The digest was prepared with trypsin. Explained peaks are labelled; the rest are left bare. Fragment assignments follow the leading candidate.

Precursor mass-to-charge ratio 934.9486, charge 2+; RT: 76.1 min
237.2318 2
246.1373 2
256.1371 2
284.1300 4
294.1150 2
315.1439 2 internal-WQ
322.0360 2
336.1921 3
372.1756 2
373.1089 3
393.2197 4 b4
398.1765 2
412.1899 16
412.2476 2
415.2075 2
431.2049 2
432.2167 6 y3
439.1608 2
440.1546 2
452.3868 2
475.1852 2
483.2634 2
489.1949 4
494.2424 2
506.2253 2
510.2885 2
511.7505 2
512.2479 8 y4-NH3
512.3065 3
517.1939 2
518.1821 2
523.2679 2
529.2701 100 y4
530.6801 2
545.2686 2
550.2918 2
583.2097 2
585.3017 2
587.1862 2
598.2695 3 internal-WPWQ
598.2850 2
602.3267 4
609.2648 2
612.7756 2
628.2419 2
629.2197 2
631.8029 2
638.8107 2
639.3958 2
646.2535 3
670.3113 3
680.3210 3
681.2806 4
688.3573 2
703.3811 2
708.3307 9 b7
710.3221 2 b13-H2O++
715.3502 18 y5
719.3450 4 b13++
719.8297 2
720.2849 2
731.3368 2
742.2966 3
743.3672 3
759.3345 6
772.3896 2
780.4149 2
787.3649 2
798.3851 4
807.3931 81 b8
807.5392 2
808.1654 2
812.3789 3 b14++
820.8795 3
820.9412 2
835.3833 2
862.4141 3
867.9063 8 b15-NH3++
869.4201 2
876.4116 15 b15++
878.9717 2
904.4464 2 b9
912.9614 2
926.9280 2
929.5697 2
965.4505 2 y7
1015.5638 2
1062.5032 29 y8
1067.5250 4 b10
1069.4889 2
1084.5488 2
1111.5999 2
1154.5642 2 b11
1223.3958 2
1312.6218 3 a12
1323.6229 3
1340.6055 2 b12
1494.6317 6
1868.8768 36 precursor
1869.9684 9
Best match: VVHGEDAVPYSWPWQV (confidence 99%)
Modifications: none
Bond coverage: 10 of 15
From protein: Chymotrypsin-like elastase family member 3A (CELA3A, P09093)
Location: 29-44
Protein's organism: Homo sapiens
Observed mass: 1867.883 Da
Termini: one end was not made by the enzyme
Order taken from the database: V1-G4, E5-A7